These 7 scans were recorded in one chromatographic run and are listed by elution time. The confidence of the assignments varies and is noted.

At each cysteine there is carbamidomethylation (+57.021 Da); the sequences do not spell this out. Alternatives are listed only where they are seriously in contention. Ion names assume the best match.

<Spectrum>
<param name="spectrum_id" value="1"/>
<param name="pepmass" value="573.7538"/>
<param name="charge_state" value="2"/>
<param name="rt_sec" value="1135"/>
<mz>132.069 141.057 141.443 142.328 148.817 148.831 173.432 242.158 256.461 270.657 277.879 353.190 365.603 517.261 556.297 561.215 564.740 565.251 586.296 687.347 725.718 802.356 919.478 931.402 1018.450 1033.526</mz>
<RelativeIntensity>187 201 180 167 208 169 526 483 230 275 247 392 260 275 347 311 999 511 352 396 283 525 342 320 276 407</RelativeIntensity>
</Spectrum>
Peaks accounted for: 242.158 = y2, 586.296 = y5, 687.347 = y6, 802.356 = y7, 931.402 = y8, 1018.450 = y9, 561.215 = b5, 353.190 = y3-H2O, 564.740 = prec-H2O++, 565.251 = prec-NH3++
Top candidate: QSEDTNTESK(+8) [confident]
Calculated monoisotopic mass: 1145.4928 Da | Matched intensity: 51% | Bond coverage: 6 of 9 | From protein: Luc7-like protein 3 (LUC7L3, O95232) | Residues: 399-408 | Measured neutral mass: 1145.493 Da

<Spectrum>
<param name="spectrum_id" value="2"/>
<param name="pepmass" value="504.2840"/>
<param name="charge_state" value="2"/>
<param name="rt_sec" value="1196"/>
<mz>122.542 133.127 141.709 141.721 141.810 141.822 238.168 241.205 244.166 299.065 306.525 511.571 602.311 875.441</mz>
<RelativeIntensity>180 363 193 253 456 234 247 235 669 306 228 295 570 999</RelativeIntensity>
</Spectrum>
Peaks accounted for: 238.168 = y2, 875.441 = y8, 602.311 = b5, 133.127 = y1-H2O
Top candidate: K(+4)PEENPASK(+4) [leaning]
Measured neutral mass: 1006.553 Da

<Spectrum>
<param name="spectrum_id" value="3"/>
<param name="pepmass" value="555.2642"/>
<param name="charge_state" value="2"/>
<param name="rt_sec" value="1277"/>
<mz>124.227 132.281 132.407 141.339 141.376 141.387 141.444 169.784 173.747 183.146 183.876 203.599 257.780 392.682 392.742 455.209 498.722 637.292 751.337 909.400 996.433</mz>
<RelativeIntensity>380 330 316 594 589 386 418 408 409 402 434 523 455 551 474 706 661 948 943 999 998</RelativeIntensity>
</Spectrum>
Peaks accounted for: 637.292 = y5, 751.337 = y6, 909.400 = y8, 455.209 = y8++, 996.433 = y9, 498.722 = y9++
Top candidate: LSSANGHEER(+10) [leaning]
Measured neutral mass: 1108.514 Da

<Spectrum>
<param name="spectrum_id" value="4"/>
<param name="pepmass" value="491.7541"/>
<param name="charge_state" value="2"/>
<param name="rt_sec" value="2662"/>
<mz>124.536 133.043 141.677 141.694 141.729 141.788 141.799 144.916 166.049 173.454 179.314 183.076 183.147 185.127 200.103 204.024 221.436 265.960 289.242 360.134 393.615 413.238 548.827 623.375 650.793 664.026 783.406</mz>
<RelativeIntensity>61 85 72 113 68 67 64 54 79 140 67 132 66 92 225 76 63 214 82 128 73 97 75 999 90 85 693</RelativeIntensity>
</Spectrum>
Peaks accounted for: 185.127 = y1, 413.238 = y3, 623.375 = y5, 783.406 = y6, 200.103 = b2, 360.134 = b3, 183.076 = b2-NH3, 133.043 = imm. C(cam)
Top candidate: AQCPIVER(+10) [confident]
Calculated monoisotopic mass: 981.4941 Da | Matched intensity: 60% | Bond coverage: 4 of 7 | From protein: Small ribosomal subunit protein uS7 (RPS5, P46782) | Residues: 64-71 | Measured neutral mass: 981.494 Da

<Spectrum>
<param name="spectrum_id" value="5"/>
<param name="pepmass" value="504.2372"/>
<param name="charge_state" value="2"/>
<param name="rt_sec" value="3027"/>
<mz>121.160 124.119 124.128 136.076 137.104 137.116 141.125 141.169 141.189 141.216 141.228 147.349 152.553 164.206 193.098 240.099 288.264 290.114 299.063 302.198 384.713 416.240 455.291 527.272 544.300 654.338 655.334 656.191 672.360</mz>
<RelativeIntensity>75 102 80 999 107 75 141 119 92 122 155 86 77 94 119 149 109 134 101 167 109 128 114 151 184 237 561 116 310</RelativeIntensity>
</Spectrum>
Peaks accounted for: 302.198 = y2, 416.240 = y3, 544.300 = y4, 672.360 = y5, 137.116 = y1-H2O, 527.272 = y4-NH3, 655.334 = y5-NH3, 136.076 = imm. Y
Top candidate: DGYQQNFK(+8) [confident]
Calculated monoisotopic mass: 1006.4600 Da | Matched intensity: 51% | Bond coverage: 4 of 7 | From protein: Caprin-1 (CAPRIN1, Q14444) | Residues: 668-675 | Measured neutral mass: 1006.460 Da

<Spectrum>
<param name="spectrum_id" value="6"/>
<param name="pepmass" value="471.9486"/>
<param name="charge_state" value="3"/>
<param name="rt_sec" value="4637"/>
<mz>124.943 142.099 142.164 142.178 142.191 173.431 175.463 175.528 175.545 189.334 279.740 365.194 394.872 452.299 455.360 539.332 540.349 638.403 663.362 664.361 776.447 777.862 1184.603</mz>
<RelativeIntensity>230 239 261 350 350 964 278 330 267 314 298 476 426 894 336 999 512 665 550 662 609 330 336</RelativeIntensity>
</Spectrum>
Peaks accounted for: 452.299 = y4, 539.332 = y5, 638.403 = y6, 365.194 = b3, 663.362 = b7, 776.447 = b8
Top candidate: LNHVAAGLVSPSLK(+8) [fairly confident]
Calculated monoisotopic mass: 1412.8231 Da | Matched intensity: 39% | Bond coverage: 5 of 13 | From protein: Serine/arginine-rich splicing factor 11 (SRSF11, Q05519) | Residues: 198-211 | Measured neutral mass: 1412.824 Da

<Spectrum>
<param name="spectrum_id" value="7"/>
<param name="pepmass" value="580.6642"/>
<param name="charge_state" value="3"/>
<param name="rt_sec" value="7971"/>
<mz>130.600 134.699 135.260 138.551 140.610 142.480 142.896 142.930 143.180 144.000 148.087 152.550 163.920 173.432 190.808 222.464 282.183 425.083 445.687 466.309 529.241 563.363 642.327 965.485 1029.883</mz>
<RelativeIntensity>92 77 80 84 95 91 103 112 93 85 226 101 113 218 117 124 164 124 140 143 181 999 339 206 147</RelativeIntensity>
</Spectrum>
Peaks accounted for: 466.309 = y4, 563.363 = y5, 282.183 = y5++, 529.241 = b4, 642.327 = b5, 965.485 = b8
Top candidate: DYLHLPPEIVPATLR(+6) [fairly confident]
Calculated monoisotopic mass: 1738.9713 Da | Matched intensity: 48% | Bond coverage: 5 of 14 | From protein: Small ribosomal subunit protein eS10 (RPS10, P46783) | Residues: 81-95 | Measured neutral mass: 1738.971 Da

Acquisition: Sample source (organism): Homo sapiens. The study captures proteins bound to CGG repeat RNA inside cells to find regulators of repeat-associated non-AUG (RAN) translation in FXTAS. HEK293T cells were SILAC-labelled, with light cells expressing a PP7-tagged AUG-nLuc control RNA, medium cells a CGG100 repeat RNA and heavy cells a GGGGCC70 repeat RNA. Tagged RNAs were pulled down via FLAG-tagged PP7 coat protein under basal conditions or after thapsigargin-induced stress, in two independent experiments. The peptides come from proteins digested with trypsin. Acquisition details: instrument Orbitrap Fusion, fragmentation HCD.